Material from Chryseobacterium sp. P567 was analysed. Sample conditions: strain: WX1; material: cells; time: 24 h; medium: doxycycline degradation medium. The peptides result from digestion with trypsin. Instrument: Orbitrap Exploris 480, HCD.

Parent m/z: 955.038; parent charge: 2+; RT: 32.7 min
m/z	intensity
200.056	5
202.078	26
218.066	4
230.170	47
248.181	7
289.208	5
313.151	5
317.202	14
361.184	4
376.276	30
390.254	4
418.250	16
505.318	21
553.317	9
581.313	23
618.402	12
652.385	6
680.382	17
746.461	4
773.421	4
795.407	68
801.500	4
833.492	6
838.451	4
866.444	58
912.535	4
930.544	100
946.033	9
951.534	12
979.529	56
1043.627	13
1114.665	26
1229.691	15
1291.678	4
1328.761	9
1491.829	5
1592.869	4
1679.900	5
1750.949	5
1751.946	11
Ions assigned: 376.28 is y1 +K[+229.1629], 505.32 is y2 +E, 618.40 is y3 +I, 746.46 is y4 +Q, 833.49 is y5 +S, 930.54 is y6 +P, 1043.63 is y7 +L, 1114.67 is y8 +A, 1229.69 is y9 +D, 1328.76 is y10 +V, 1491.83 is y11 +Y, 1592.87 is y12 +T, 317.20 is b1 +[+229.1629]-S, 418.25 is b2 +T, 581.31 is b3 +Y, 680.38 is b4 +V, 795.41 is b5 +D, 866.44 is b6 +A, 979.53 is b7 +L, 1291.68 is b10 +PSQ, 912.54 is y6-H2O, 289.21 is a1, 390.25 is a2, 553.32 is a3, 652.39 is a4, 838.45 is a6, 951.53 is a7, 946.03 is precursor-H2O²⁺, 313.15 is int PSQ, 230.17 is cleaved tag
Top hit: [+229.1629]-STYVDALPSQIEK[+229.1629] (very high, 99%)
Modifications: a TMT 6/10/11-plex tag on the N-terminus and a TMT 6/10/11-plex tag on K13
Calculated mass: 1908.0610 Da
Backbone bonds with an ion: 12 of 12
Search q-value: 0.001
Neutral mass: 1908.061 Da
Order not fixed by the main ion series: none